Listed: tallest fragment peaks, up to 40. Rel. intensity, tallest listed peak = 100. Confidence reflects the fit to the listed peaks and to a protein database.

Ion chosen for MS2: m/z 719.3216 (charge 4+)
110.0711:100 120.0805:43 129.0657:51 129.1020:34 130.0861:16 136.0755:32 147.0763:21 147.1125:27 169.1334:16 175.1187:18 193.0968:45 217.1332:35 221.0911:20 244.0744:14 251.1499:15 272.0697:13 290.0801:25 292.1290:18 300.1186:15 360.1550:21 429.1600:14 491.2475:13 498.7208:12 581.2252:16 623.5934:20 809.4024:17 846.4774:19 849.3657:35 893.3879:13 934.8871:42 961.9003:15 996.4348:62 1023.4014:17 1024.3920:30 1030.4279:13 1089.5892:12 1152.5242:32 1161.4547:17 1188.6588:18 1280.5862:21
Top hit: VPFDAATLHTSTAMAAQHGMDDDGTGQ[+0.9840]K
Probability: 85%
Modifications: deamidation on Q27
Formula: C119H184N34O45S2
Theoretical neutral mass: 2873.2596 Da
Mass error: -0.8 ppm
Intensity explained: 37%
Source protein: Gelsolin (Gsn, P13020)
Order not fixed by the main ion series: V1-P2, F3-L8, T10-Q17, G19-D23, G24-Q27
Matched peaks: H immonium 110.0711, F immonium 120.0805, y1-H2O 129.1020, y1-NH3 130.0861, y1 147.1125, a2 169.1334, int. PFD 360.1550, y5 491.2475, y11++ 581.2252, y26+++ 893.3879, y19++ 961.9003, y10 1024.3920, y20++ 1030.4279, y11 1161.4547

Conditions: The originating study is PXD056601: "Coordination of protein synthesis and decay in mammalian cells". Biological source: Mus musculus. The proteins were cleaved with trypsin. The instrument in this experiment was Orbitrap Exploris 480; ions were fragmented by HCD.